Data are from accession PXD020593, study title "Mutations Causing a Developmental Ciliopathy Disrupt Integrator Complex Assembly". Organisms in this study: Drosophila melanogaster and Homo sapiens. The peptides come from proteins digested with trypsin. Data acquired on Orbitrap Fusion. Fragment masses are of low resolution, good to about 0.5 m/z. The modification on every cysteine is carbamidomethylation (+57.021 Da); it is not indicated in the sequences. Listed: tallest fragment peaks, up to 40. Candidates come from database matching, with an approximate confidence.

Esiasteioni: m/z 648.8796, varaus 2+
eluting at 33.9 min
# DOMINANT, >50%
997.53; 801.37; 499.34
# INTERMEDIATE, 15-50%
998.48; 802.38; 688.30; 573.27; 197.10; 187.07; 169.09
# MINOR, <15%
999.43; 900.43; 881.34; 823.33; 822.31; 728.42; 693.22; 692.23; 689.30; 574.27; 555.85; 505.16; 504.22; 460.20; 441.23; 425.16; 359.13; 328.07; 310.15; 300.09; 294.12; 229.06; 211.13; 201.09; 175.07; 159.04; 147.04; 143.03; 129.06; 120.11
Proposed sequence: DALPVLDITALR
Estimated confidence: confident
Modified residues: none | Elemental formula: C58H101N15O18 | Explained intensity: 74% | Backbone bonds with an ion: 9 of 11 | Source protein: E3 ubiquitin-protein ligase hyd (hyd, P51592) | Residues: 1942-1953 | Protein's organism: Drosophila melanogaster | Measured neutral mass: 1295.745 Da | Order not fixed by the main ion series: D1-A2, A10-L11
Peak annotations: 159.04 a2, 169.09 b2-H2O, 175.07 y1, 187.07 b2, 300.09 b3, 359.13 y3, 460.20 y4, 499.34 y9²⁺, 555.85 y10²⁺, 573.27 y5, 574.27 y5 iso1, 688.30 y6, 689.30 y6 iso1, 801.37 y7, 802.38 y7 iso1, 900.43 y8, 997.53 y9, 998.48 y9 iso1